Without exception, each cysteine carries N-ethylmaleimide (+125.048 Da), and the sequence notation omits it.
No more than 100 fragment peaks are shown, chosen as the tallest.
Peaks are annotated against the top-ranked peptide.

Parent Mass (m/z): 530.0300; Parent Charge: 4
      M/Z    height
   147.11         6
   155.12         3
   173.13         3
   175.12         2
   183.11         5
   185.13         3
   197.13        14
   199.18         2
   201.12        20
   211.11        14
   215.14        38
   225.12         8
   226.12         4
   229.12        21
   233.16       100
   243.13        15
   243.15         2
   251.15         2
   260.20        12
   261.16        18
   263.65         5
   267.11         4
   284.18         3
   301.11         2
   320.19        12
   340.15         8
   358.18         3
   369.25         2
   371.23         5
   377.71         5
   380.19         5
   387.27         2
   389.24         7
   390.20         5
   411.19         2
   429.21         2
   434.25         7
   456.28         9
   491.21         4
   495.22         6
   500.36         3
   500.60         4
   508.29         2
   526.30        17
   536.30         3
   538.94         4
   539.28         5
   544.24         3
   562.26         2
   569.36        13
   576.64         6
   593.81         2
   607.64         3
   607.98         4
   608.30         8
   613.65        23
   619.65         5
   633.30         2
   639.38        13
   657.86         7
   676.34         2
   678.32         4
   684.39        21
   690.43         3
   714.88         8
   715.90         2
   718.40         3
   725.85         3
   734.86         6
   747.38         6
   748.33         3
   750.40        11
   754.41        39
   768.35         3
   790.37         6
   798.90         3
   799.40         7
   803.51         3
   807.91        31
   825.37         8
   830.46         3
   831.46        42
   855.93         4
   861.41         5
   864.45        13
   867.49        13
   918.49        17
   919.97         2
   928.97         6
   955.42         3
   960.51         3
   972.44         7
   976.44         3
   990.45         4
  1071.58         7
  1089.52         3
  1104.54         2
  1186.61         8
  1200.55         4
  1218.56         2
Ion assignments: 147.11 = y1; 201.12 = internal-LD-CO; 215.14 = internal-IE-CO; 225.12 = internal-IE-H2O; 229.12 = internal-LD; 233.16 = a2; 243.13 = internal-IE; 243.15 = internal-NK; 251.15 = internal-LH; 260.20 = y2; 261.16 = b2; 263.65 = y4(2+); 267.11 = internal-HE; 301.11 = internal-DAN; 320.19 = y5(2+); 371.23 = y3-H2O; 377.71 = y6(2+); 380.19 = internal-LHE; 389.24 = y3; 390.20 = b3; 429.21 = internal-DANK; 434.25 = y7(2+); 495.22 = internal-DLHE; 500.60 = y13(3+); 508.29 = y4-H2O; 526.30 = y4; 536.30 = y9(2+); 538.94 = y14(3+); 539.28 = y14(3+)+i; 576.64 = y15(3+); 593.81 = y10(2+); 619.65 = y16(3+); 639.38 = y5; 657.86 = y11(2+); 714.88 = y12(2+); 750.40 = y13(2+); 754.41 = y6; 798.90 = y14-H2O(2+); 799.40 = y14-NH3(2+); 807.91 = y14(2+); 855.93 = b15-H2O(2+); 864.45 = y15(2+); 867.49 = y7; 919.97 = y16-H2O(2+); 928.97 = y16(2+); 1071.58 = y9; 1186.61 = y10
Top candidate: FIELDANKDGFIDLHELK (0.99)
Modified residues: none
Molecular formula: C97H149N23O30
Source protein: Fimbrin (Fim, O61604)
Protein positions: 23-40
Neutral mass: 2116.091 Da
Order not fixed by the main ion series: F1-I2, G10-F11

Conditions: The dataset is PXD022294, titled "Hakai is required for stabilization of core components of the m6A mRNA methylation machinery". Origin (species): Drosophila melanogaster. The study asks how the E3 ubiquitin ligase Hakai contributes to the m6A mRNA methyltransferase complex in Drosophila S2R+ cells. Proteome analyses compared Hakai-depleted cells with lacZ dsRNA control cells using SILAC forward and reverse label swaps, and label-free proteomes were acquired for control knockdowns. Experimental condition: strain: S2R+; material: cells; silac mix: Hakai knockdown (heavy) vs lacZ control knockdown (light), forward. Proteins were digested with trypsin. Tandem mass spectra were obtained on Q Exactive Plus by means of HCD fragmentation.